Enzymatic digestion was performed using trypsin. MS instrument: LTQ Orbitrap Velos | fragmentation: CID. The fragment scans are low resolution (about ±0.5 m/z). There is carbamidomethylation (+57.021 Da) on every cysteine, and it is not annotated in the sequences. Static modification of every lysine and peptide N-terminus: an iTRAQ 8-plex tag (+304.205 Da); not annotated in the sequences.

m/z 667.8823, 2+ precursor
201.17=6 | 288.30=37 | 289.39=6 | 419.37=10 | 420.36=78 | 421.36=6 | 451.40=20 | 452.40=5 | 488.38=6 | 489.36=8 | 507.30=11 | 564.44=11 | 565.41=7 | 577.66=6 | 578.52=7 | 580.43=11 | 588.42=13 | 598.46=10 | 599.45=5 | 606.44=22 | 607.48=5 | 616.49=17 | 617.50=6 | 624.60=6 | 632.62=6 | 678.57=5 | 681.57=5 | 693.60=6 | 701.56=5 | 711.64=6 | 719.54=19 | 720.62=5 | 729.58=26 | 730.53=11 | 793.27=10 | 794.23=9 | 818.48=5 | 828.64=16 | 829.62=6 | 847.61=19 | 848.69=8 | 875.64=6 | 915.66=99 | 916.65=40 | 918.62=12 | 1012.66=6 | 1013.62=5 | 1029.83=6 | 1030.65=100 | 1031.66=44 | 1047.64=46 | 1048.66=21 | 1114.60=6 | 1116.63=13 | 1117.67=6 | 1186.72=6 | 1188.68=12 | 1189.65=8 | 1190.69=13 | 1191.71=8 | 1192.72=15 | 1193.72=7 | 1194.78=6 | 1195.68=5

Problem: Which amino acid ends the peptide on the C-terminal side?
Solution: Arginine, symbol R.

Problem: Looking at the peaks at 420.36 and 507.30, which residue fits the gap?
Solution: With a residue mass of 87.03, serine (S) matches the gap of 86.94.

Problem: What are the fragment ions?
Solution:
* 288.30 = y2 +LR
* 488.38 = y4 +AE
* 616.49 = y5 +Q
* 729.58 = y6 +I
* 828.64 = y7 +V
* 915.66 = y8 +S
* 420.36 = b1 +D
* 507.30 = b2 +S
* 606.44 = b3 +V
* 719.54 = b4 +I
* 847.61 = b5 +Q
* 918.62 = b6 +A
* 1047.64 = b7 +E
* 598.46 = y5-18
* 711.64 = y6-18
* 489.36 = b2-18
* 588.42 = b3-18
* 701.56 = b4-18
* 1030.65 = b7-17
* 578.52 = a3
* 421.36 = b1 M+1
* 607.48 = b3 M+1
* 617.50 = y5 M+1
* 720.62 = b4 M+1
* 730.53 = y6 M+1
* 848.69 = b5 M+1
* 916.65 = y8 M+1
* 1031.66 = b7-17 M+1
* 1048.66 = b7 M+1

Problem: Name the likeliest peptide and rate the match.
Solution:
1. DSVIQAELR	99%

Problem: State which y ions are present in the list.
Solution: y2, y4, y5, y6, y7 and y8.

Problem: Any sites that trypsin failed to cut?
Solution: No missed sites.

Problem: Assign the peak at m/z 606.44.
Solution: It is b3 at m/z 606.44: the first 3 residues (DSV), charge 1+.

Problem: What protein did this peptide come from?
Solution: Leucine-rich repeat-containing protein 14 (Lrrc14, Q569B5, Rattus norvegicus), residues 416 to 424; number of other genes with the same peptide: 2.